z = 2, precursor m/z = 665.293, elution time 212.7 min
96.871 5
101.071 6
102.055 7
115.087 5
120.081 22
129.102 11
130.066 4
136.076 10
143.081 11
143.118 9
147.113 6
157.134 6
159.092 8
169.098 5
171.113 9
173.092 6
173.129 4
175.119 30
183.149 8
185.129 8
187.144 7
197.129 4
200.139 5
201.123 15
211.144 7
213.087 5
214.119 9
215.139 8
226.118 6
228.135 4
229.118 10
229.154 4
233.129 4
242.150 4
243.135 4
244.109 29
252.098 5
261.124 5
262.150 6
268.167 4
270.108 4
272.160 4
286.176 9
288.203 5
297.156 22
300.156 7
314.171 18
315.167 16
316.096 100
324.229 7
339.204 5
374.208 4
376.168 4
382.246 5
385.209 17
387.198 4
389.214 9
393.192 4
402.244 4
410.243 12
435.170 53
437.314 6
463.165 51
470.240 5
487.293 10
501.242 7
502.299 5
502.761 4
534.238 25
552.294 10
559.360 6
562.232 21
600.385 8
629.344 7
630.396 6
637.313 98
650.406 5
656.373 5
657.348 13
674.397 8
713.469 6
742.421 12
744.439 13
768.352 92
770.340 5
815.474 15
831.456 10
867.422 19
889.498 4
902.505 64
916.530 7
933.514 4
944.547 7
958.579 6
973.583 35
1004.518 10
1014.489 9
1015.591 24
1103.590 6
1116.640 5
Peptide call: (pyro)-QGM(ox)FVMPFMSR [99%]
PTMs: cyclisation to pyroglutamate on the N-terminus and oxidation on M3
Share of listed intensity explained: 42%
Cleavages seen: 7 of 10
Order not shown by the fragments: Q1-M3, P7-F8
Annotation: 101.071 (imm. Q); 120.081 (imm. F); 175.119 (y1); 252.098 (b3-CH4SO); 262.150 (y2); 316.096 (b3); 376.168 (y3-NH3); 393.192 (y3); 435.170 (a4); 463.165 (b4); 534.238 (a5); 562.232 (b5); 637.313 (y5); 768.352 (y6); 867.422 (y7); 1014.489 (y8)
Probably mixed in: WGIPYIVVGGLR, 2+, precursor 665.39. Ions: 244.109 (b2); 288.203 (y2); 402.244 (y4); 600.385 (y6); 713.469 (y7); 973.583 (y9)

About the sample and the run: Recorded for this sample: organism: Synechococcus; treatment: cyanophage infection. Enzyme: trypsin. How were the spectra acquired? On Q Exactive, using HCD.